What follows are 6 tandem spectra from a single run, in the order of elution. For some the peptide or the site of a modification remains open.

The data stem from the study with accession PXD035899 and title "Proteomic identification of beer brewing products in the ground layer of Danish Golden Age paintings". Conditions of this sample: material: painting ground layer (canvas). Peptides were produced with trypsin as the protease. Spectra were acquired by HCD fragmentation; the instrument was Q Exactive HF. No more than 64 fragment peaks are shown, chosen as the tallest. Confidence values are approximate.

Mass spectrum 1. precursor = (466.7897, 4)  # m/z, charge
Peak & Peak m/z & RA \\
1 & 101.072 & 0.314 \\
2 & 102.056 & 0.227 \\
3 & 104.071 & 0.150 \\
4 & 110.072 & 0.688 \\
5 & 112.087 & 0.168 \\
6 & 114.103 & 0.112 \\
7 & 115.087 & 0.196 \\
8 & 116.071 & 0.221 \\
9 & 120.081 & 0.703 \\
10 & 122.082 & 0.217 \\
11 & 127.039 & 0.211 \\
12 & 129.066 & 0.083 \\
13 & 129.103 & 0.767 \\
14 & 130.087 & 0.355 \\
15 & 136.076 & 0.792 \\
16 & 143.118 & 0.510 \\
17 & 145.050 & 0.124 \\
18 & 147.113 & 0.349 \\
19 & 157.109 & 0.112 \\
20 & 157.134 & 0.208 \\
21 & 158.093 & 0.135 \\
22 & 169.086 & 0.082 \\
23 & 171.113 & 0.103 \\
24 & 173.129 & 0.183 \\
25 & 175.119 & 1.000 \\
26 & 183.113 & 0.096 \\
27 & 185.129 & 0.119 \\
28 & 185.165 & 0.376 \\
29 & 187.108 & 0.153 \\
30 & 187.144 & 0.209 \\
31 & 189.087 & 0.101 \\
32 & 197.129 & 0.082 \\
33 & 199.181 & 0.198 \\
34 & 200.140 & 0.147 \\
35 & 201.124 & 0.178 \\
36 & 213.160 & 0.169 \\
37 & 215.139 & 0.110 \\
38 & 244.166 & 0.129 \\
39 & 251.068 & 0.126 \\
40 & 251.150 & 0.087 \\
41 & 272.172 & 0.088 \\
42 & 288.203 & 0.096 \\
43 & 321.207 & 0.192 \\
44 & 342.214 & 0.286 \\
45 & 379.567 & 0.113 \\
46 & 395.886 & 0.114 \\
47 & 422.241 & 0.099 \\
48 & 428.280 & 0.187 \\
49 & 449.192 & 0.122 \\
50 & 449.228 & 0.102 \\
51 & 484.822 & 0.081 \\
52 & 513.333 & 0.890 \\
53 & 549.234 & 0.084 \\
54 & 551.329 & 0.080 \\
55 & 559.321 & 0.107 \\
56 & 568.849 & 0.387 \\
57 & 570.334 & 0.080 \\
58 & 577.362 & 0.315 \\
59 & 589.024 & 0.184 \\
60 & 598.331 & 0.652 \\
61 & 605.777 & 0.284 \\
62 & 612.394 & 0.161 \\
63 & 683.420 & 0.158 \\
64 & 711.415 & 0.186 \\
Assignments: y1 +R (175.12); y5 (612.39); y7++ +TK[Methyl] (428.28); y8++ +I (484.82); y9++ +G (513.33); y10++ +Q (577.36); y14+++ (551.33); y15+++ +L (589.02); b2 +VL (213.16); b5 +RDN (598.33); b6 +I (711.42); y1-H2O (157.11); y1-NH3 (158.09); y10-NH3++ (568.85); a2 (185.17); a5 (570.33); a6 (683.42); immonium Q (101.07); immonium R-NH3 (112.09)
First choice: VLRDNIQGITK[Methyl]PAIRR
Est. probability: 85%

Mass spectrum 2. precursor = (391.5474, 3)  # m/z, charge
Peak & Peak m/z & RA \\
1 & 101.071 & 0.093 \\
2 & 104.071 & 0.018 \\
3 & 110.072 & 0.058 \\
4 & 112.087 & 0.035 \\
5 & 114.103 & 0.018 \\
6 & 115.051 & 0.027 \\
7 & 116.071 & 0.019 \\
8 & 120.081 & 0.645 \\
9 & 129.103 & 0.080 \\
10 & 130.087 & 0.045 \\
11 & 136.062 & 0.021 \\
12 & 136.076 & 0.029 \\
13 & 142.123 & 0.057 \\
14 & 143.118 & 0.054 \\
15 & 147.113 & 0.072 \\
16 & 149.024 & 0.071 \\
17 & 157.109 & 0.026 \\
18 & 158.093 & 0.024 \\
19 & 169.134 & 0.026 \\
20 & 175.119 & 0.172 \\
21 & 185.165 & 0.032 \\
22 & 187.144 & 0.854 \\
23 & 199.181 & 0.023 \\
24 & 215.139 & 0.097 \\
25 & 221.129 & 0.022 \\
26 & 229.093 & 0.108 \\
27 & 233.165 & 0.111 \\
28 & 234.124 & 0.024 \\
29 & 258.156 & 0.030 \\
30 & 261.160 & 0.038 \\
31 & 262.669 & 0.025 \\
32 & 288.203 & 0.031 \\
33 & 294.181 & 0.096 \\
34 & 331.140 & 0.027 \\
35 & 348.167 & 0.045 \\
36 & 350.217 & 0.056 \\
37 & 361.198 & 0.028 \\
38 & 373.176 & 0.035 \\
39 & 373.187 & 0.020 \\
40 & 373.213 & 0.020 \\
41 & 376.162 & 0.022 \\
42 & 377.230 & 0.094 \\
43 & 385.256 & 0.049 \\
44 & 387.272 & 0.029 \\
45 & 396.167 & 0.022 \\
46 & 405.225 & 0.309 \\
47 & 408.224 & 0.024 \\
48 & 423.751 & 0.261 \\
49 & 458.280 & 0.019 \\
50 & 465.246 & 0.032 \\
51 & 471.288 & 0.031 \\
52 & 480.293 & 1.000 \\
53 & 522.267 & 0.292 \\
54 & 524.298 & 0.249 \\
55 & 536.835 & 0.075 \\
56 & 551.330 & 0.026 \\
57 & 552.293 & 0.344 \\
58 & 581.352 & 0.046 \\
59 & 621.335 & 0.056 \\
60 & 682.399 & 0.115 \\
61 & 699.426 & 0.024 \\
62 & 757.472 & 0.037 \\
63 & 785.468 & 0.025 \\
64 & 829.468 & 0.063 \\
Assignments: y1 +K (147.11); y2 +F (294.18); y3 +N (408.22); y4 +G (465.25); y5 +G (522.27); y6 +V (621.34); b2 +RT (258.16); b3 +F (405.23); b4 +F (552.29); y1-H2O (129.10); y1-NH3 (130.09); a3 (377.23); a4 (524.30); GGN internal (229.09); GGNF internal (376.16); immonium R-NH3 (112.09); immonium F (120.08)
First choice: RTFFVGGNFK
Est. probability: 99%
Organism: Saccharomyces cerevisiae

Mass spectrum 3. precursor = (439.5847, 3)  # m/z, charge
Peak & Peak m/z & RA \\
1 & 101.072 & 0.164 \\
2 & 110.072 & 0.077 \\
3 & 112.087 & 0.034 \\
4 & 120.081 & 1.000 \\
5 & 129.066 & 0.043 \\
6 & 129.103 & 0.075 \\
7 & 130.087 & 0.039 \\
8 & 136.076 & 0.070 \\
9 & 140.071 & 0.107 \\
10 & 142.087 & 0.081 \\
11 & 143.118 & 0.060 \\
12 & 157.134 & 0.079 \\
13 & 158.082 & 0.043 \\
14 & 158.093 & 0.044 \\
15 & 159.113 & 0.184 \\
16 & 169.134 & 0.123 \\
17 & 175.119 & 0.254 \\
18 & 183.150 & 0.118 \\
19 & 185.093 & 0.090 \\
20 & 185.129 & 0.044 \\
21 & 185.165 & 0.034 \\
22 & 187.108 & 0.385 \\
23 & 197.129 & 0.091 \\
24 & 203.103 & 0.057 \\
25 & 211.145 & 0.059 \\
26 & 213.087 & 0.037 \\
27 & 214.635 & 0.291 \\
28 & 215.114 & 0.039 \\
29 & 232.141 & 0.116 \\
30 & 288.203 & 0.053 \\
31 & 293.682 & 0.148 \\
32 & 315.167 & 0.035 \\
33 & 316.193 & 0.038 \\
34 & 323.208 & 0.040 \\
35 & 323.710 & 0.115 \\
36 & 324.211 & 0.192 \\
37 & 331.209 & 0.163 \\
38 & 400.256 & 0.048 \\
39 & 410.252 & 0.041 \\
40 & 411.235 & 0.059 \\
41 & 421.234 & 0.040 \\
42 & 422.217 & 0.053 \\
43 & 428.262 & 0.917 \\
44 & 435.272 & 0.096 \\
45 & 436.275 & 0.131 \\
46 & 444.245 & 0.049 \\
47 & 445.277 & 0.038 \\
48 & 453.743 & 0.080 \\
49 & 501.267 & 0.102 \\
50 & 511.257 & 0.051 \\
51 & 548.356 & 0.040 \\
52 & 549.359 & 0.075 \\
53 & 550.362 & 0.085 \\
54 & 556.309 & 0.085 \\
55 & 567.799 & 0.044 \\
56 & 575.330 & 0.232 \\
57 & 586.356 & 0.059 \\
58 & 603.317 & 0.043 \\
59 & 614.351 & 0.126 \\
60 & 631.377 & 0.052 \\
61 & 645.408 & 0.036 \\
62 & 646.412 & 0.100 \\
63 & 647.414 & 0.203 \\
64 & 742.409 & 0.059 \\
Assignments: y1 +R (175.12); y2 +G (232.14); y3 +V (331.21); y4 +P (428.26); y4++ (214.64); y5 +F (575.33); b2 +SV (187.11); b4 +K[Carboxymethyl]A (444.25); b5 +G (501.27); b6 +L (614.35); b7 +Q (742.41); y1-NH3 (158.09); y2-NH3 (215.11); y4-H2O (410.25); y4-NH3 (411.24); a2 (159.11); a6 (586.36); AG internal (129.07); PV-CO internal (169.13); PV internal (197.13); K[Carboxymethyl]AG internal (315.17); immonium Q (101.07); immonium R-NH3 (112.09); immonium F (120.08)
First choice: SVK[Carboxymethyl]AGLQFPVGR
Est. probability: 70%

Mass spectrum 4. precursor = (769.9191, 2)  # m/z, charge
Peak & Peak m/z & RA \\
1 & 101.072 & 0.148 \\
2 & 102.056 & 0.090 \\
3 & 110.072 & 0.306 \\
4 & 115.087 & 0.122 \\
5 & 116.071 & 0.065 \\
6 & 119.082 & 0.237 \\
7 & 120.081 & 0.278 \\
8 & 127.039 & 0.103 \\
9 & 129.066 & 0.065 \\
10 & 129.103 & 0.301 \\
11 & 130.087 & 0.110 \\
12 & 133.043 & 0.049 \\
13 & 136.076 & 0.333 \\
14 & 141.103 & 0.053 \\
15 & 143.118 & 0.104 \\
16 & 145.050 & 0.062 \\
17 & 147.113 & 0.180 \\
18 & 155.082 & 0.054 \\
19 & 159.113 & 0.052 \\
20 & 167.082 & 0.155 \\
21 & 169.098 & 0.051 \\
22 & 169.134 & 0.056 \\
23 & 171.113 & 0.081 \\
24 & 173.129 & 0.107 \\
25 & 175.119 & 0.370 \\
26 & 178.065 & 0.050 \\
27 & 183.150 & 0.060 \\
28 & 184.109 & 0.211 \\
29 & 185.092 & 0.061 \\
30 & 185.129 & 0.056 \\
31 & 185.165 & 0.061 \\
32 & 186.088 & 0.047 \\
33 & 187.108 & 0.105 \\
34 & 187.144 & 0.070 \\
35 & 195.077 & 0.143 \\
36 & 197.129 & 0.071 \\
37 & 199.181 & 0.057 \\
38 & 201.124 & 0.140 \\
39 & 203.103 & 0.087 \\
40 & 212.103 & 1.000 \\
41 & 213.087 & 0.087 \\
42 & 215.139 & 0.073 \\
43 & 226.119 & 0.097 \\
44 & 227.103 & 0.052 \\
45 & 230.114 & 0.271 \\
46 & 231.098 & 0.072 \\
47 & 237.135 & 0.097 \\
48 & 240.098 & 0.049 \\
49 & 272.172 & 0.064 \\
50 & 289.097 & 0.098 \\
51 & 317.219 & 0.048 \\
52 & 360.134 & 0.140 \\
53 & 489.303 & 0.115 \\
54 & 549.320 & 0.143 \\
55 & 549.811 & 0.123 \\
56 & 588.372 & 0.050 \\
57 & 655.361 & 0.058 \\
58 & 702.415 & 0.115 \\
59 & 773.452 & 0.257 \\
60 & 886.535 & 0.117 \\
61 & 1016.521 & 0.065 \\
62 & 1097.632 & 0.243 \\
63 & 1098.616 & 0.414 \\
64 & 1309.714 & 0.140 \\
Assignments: y1 +K (147.11); y3 +GL (317.22); y5 +TA (489.30); y6 +V (588.37); y7 +N (702.42); y8 +A (773.45); y9 +I (886.54); y11 +PN[Deamidated] (1098.62); y11++ (549.81); y13 +PN (1309.71); y13++ (655.36); b2 +TQ (230.11); y1-H2O (129.10); y1-NH3 (130.09); b2-H2O (212.10); b2-NH3 (213.09); immonium Q (101.07)
First choice: TQPNPN[Deamidated]IANVTAGLK
Est. probability: 75%
Close rivals: TQPN[Deamidated]PNIANVTAGLK (25%)
Organism: Saccharomyces cerevisiae

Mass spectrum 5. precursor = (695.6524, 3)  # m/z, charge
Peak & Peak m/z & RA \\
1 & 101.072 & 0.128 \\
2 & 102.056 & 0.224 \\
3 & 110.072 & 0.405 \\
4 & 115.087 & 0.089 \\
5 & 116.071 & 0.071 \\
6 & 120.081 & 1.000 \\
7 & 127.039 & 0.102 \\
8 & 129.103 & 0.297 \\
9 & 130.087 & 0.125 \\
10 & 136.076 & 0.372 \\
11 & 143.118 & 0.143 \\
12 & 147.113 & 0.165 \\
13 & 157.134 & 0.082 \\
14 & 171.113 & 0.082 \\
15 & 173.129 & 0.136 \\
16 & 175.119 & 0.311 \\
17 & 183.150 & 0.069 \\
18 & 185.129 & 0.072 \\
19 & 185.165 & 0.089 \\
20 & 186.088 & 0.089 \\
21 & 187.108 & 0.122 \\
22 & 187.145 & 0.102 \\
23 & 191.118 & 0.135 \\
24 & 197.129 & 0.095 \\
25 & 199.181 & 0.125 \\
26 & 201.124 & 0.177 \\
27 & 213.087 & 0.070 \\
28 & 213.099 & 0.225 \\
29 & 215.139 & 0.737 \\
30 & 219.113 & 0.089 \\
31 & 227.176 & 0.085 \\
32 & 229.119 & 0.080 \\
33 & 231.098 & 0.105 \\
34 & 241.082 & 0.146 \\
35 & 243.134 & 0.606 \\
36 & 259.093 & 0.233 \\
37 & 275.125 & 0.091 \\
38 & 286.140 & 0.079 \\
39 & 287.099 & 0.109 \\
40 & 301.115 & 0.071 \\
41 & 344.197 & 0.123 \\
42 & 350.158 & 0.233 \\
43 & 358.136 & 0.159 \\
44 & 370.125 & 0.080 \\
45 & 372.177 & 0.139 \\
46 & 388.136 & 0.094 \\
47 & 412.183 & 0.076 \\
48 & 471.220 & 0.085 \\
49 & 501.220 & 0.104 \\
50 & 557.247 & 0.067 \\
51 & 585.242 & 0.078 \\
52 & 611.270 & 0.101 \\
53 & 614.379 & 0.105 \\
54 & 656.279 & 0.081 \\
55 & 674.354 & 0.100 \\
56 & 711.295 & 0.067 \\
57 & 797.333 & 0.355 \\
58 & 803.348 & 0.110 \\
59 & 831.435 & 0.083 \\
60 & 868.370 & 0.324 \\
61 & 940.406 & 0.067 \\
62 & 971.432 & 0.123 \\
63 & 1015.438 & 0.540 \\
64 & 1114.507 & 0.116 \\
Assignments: y2 +HG (213.10); y3 +H (350.16); y5 +NF (611.27); y7 +GE (797.33); y8 +A (868.37); y9 +F (1015.44); y10 +V (1114.51); b2 +IE (243.13); b3 +E (372.18); b4 +E (501.22); b9 (971.43); a2 (215.14); LG-CO internal (143.12); LG internal (171.11); NA internal (186.09); FA-CO internal (191.12); FA internal (219.11); EE-CO internal (231.10); EE-H2O internal (241.08); EE internal (259.09); HH internal (275.13); LGD internal (286.14); GDN internal (287.10); DNA internal (301.12); GDNA internal (358.14); EEE-H2O internal (370.13); EEE internal (388.14); immonium E (102.06); immonium H (110.07); immonium F (120.08)
First choice: IEEELGDNAVFAGENFHHG
Est. probability: 99%
Organism: Saccharomyces cerevisiae

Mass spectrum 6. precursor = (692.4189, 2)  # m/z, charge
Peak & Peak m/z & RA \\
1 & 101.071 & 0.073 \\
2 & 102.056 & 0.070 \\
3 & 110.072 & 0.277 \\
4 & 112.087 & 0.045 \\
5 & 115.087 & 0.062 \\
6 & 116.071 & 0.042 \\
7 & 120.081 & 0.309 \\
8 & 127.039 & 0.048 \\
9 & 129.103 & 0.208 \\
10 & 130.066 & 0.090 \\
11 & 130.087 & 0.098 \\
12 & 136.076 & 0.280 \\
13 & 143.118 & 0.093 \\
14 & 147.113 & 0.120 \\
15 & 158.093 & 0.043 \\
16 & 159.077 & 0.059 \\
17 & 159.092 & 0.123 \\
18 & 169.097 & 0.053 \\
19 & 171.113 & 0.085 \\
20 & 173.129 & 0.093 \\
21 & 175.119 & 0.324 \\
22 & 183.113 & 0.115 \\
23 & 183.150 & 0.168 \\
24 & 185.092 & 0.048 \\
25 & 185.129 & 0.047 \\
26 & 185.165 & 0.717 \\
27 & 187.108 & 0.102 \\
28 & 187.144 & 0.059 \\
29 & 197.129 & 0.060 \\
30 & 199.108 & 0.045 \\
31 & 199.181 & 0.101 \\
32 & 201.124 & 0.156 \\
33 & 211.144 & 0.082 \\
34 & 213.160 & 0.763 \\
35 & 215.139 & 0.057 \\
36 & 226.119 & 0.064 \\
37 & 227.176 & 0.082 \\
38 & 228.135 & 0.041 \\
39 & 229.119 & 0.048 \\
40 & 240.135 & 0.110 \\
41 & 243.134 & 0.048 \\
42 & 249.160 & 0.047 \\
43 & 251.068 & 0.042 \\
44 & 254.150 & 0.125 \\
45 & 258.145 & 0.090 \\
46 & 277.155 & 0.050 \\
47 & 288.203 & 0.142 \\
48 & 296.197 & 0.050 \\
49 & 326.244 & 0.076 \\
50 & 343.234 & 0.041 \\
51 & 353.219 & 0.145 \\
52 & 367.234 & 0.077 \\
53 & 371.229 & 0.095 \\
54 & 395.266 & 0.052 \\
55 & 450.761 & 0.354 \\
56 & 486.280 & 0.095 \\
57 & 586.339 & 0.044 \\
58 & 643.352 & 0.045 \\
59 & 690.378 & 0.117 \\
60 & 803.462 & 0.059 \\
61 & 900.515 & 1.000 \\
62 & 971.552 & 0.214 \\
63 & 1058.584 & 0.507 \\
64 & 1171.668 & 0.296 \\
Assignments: y1 +R (175.12); y2 +L (288.20); y5 +SK[Carboxymethyl]E (690.38); y6 +L (803.46); y7 +P (900.52); y7++ (450.76); y8 +A (971.55); y8++ (486.28); y9 +S (1058.58); y10 +L (1171.67); y10++ (586.34); b2 +VL (213.16); b3 +L (326.24); y1-NH3 (158.09); b4-H2O (395.27); a2 (185.17); SA internal (159.08); AP internal (169.10); LS-CO internal (173.13); LS-H2O internal (183.11); PL-CO internal (183.15); LL-CO internal (199.18); LS internal (201.12); PL internal (211.14); EL-CO internal (215.14); LL internal (227.18); EL internal (243.13); immonium E (102.06); immonium R-NH3 (112.09)
First choice: VLLSAPLSK[Carboxymethyl]ELR
Est. probability: 70%